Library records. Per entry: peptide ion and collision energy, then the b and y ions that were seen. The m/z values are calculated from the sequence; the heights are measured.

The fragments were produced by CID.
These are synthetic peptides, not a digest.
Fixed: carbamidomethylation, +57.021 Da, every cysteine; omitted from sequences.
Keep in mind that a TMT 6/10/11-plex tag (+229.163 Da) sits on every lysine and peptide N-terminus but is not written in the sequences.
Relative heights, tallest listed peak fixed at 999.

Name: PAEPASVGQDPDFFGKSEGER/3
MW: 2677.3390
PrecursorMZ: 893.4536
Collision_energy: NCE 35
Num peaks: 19
361.183 20 y3
398.260 10 b2
527.303 60 b3
569.806 10 y8^2+
643.341 310 y9^2+
695.393 10 b5
749.380 999 y11^2+
782.425 10 b6
881.493 20 b7
1051.552 20 b16^2+
1066.573 10 b9
1076.529 60 y18^2+
1141.050 10 y19^2+
1159.589 20 b18^2+
1181.600 370 b10
1252.621 30 b20^2+
1285.674 10 y9
1393.680 60 b12
1497.754 40 y11

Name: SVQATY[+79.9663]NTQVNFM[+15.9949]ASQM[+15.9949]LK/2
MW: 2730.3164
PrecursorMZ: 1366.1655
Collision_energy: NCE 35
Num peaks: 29
416.271 20 b2
489.360 30 y2
544.329 70 b3
615.366 60 b4
636.395 30 y3
716.414 30 b5
764.454 20 y4
851.486 40 y5
922.523 50 y6
959.444 40 b6
1008.462 20 y14^2+
1069.558 30 y7
1073.487 70 b7
1094.505 10 y16^2+
1158.534 10 y17^2+
1174.534 30 b8
1208.068 60 y18^2+
1216.627 40 y8
1302.593 999 b9
1330.670 180 y9
1401.661 100 b10
1429.738 40 y10
1515.704 50 b11
1557.797 20 y11
1658.844 30 y12
1662.773 40 b12
1772.887 20 y13
1809.808 20 b13
1880.845 30 b14

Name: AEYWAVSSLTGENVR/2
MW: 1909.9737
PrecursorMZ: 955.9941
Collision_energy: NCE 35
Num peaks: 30
301.207 120 b1
388.230 140 y3
430.250 460 b2
517.273 70 y4
566.801 20 y11^2+
574.294 110 y5
593.313 460 b3
659.841 20 y12^2+
675.342 190 y6
741.373 20 y13^2+
779.393 470 b4
788.426 150 y7
805.894 30 y14^2+
850.430 999 b5
875.458 210 y8
949.498 30 b6
962.490 410 y9
1036.530 220 b7
1061.559 420 y10
1123.562 90 b8
1132.596 619 y11
1236.646 50 b9
1318.675 470 y12
1337.694 110 b10
1394.715 70 b11
1481.738 410 y13
1523.758 120 b12
1610.781 260 y14
1637.801 60 b13
1736.869 170 b14

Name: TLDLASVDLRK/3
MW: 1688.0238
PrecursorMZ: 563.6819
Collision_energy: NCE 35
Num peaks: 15
323.234 999 y3^2+
331.218 20 b1
376.276 100 y1
444.302 10 b2
473.798 20 y6^2+
509.316 10 y7^2+
559.329 70 b3
623.372 10 y9^2+
657.385 20 b10^2+
672.413 30 b4
679.914 40 y10^2+
743.450 60 b5
830.482 20 b6
929.551 10 b7
1044.578 270 b8

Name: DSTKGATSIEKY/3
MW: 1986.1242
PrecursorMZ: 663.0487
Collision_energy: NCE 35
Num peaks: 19
345.197 533 b1
432.229 200 b2
445.771 333 b4^2+
474.282 466 b5^2+
509.800 400 b6^2+
533.277 67 b3
539.339 866 y2
560.324 400 b7^2+
603.840 932 b8^2+
668.382 533 y3
724.904 799 b10^2+
727.935 133 y9^2+
778.458 133 y10^2+
781.466 333 y4
821.974 999 y11^2+
868.498 533 y5
969.545 466 y6
1040.583 67 y7
1097.604 266 y8

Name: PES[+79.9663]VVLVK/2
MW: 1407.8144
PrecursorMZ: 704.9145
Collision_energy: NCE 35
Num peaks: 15
344.252 30 y4^2+
376.276 999 y1
456.266 569 b2
475.344 619 y2
477.285 70 y6^2+
541.807 20 y7^2+
588.428 639 y3
623.264 30 b3
687.497 659 y4
786.565 829 y5
821.401 460 b5
934.485 310 b6
953.563 240 y6
1033.553 629 b7
1082.606 70 y7

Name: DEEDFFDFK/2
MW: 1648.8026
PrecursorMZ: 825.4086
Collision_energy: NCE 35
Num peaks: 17
345.197 90 b1
376.276 150 y1
474.240 110 b2
523.344 889 y2
524.271 120 y6^2+
603.282 100 b3
638.371 80 y3
718.309 689 b4
785.440 100 y4
865.378 90 b5
932.508 500 y5
1012.446 70 b6
1047.535 120 y6
1127.473 999 b7
1176.578 110 y7
1274.542 70 b8
1305.620 90 y8